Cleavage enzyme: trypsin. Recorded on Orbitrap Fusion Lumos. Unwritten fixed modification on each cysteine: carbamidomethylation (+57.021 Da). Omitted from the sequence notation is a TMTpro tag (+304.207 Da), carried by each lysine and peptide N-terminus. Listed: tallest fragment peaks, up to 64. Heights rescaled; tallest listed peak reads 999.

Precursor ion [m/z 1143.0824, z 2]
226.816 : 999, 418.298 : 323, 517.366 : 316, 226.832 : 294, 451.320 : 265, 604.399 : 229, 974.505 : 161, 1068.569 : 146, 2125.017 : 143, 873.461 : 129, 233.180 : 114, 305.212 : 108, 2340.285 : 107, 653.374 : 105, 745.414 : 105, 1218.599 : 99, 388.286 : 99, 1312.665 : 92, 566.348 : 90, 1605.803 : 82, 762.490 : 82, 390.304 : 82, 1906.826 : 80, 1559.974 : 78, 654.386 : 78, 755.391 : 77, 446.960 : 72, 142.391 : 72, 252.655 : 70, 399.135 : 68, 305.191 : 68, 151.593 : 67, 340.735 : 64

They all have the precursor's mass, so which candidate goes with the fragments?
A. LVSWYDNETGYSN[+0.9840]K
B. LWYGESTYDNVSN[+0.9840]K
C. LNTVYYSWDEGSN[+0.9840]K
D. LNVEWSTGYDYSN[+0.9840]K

LVSWYDNETGYSN[+0.9840]K, candidate A. Matched b and y ions per candidate: 9 for A, 4 for B, 4 for C and 4 for D.

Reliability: confident
Interpreted peaks: 418.298 -> b(1), 517.366 -> b(2), 451.320 -> y(1), 604.399 -> b(3), 974.505 -> y(6), 1068.569 -> b(6), 873.461 -> y(5), 305.212 -> whole tag, 653.374 -> y(3), 566.348 -> y(2), 390.304 -> a(1)